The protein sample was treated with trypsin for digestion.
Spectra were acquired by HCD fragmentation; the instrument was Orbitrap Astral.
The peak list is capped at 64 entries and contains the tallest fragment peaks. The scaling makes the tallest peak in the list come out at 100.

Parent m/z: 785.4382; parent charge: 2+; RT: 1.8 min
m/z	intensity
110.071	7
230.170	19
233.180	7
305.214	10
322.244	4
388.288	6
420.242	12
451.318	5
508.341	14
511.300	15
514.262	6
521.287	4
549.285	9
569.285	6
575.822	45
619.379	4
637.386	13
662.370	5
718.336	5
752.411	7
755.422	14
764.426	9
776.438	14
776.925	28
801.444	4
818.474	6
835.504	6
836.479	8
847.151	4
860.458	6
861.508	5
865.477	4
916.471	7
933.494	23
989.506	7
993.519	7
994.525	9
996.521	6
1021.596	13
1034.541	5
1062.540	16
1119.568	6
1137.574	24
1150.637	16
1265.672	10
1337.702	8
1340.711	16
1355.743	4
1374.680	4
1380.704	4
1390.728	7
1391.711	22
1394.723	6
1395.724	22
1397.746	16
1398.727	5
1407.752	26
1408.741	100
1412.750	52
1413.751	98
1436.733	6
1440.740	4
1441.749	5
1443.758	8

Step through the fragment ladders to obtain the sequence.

Precursor: m/z 785.4382; charge: 2+; neutral mass: 1568.862 Da.

The y series goes from the C-terminus, and its starting value is water plus a proton (19.018):
y1 451.318: +432.300 = K(+304.21)
y2 508.341: +57.023 = G
y3 637.386: +129.045 = E
y4 752.411: +115.025 = D
y6 1021.596: +269.185 = a gap (could be L/I + R, in either order)
y7 1150.637: +129.041 = E
Beyond the last y ion, up to the whole peptide (MH+): 419.23 = D with the terminal +304.21

The b series is read from the N-terminus and starts from a proton (1.007):
b1 420.242: +419.235 = D with the terminal +304.21
b2 549.285: +129.043 = E
b3 662.370: +113.085 = L/I
b4 818.474: +156.104 = R
b5 933.494: +115.020 = D
b6 1062.540: +129.046 = E
b7 1119.568: +57.028 = G
Taking water and the last b ion from MH+ leaves 432.29 = K(+304.21)

Spectrum assigned to [+304.2071]-DELRDEGK[+304.2071] (calc. 1568.866 Da). The ladders do not distinguish L from I.

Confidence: confident, 99%
Interpreted peaks: {"451.318": "y1", "508.341": "y2", "637.386": "y3", "752.411": "y4", "1021.596": "y6", "511.300": "y6^2+", "1150.637": "y7", "575.822": "y7^2+", "420.242": "b1", "549.285": "b2", "662.370": "b3", "818.474": "b4", "933.494": "b5", "1062.540": "b6", "1119.568": "b7", "619.379": "y3-H2O", "801.444": "b4-NH3", "916.471": "b5-NH3", "521.287": "a2", "1034.541": "a6", "776.438": "parent-H2O^2+", "776.925": "parent-NH3^2+", "514.262": "int ELRD", "305.214": "tag ion"}